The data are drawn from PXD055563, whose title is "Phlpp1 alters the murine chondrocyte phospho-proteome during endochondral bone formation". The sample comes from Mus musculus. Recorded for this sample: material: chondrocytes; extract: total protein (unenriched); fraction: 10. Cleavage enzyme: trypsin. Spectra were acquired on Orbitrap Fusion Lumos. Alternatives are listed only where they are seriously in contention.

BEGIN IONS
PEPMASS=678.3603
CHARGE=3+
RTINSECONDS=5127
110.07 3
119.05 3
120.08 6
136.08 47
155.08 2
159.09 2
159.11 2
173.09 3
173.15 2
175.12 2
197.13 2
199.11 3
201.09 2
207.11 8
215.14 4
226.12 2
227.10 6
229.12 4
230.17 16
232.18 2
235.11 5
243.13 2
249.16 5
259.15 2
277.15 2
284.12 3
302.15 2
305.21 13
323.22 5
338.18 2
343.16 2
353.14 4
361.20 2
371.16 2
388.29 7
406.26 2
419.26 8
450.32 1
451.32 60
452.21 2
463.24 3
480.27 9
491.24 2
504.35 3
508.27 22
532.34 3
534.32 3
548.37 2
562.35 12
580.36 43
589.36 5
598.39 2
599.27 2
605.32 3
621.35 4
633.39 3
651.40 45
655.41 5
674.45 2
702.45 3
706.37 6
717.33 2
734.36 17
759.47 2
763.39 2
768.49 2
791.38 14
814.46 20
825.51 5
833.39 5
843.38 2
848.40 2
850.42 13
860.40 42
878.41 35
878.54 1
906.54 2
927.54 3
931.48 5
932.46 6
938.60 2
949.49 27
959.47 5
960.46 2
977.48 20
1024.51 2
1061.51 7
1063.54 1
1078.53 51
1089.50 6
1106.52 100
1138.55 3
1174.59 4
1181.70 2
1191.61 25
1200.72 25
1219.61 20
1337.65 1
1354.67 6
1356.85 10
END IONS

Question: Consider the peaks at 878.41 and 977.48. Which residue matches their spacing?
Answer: The separation is 99.07, consistent with valine (V) at residue mass 99.07.

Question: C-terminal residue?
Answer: Residue: lysine (K).

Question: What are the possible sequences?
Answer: {"RFGFPEGSVELYAEK(tmtpro)": "near certain, 99%"}

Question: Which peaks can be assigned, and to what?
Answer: 451.32 = y1 +K(tmtpro); 580.36 = y2 +E; 651.40 = y3 +A; 814.46 = y4 +Y; 927.54 = y5 +L; 361.20 = b3 +RFG; 508.27 = b4 +F; 605.32 = b5 +P; 734.36 = b6 +E; 791.38 = b7 +G; 878.41 = b8 +S; 977.48 = b9 +V; 1106.52 = b10 +E; 1219.61 = b11 +L; 562.35 = y2-H2O; 633.39 = y3-H2O; 706.37 = y10-NH3(2+); 491.24 = b4-NH3; 717.33 = b6-NH3; 860.40 = b8-H2O; 959.47 = b9-H2O; 960.46 = b9-NH3; 1089.50 = b10-NH3; 480.27 = a4; 763.39 = a7; 850.42 = a8; 949.49 = a9; 1078.53 = a10; 1191.61 = a11; 173.09 = internal AE-CO; 199.11 = internal PE-CO; 201.09 = internal AE; 207.11 = internal YA-CO; 215.14 = internal EL-CO; 227.10 = internal PE; 229.12 = internal VE; 235.11 = internal YA; 243.13 = internal EL; 249.16 = internal LY-CO; 277.15 = internal LY; 284.12 = internal PEG; 302.15 = internal GFP; 371.16 = internal PEGS; 599.27 = internal PEGSVE; 120.08 = F immonium; 136.08 = Y immonium; 305.21 = tag ion